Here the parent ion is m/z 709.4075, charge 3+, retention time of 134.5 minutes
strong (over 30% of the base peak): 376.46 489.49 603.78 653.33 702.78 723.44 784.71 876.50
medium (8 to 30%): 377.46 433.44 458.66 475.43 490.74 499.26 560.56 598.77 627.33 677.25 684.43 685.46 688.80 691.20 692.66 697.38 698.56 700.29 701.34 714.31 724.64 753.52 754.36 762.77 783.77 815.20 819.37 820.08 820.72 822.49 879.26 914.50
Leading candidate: VLAFTAVGDGPPSPTIQVK(+229.16) (prob. 0.70)
Observed mass: 2125.201 Da
Annotation:
376.46: y1+
377.46: y1+ iso1
598.77: y9++
603.78: y3+
627.33: y10++
702.78: b7+
762.77: y13++ or b16++

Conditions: Sample: Mus musculus. Lysate methanol-precipitated, dissolved in urea, reduced with TCEP, alkylated with iodoacetamide, biotinylated proteins enriched on streptavidin beads, trypsin digested, TMT labeled and pooled; EASY PepMap RSLC C18 nanoLC on Orbitrap Fusion Tribrid. Recorded for this sample: strain: C2C12; material: myoblast cells; treatment: APEX-galectin-1 proximity labeling; extract: streptavidin enrichment of biotinylated proteins. Digest: trypsin. Data were collected with CID fragmentation on Orbitrap Fusion. Fragment masses are of low resolution, good to about 0.5 m/z.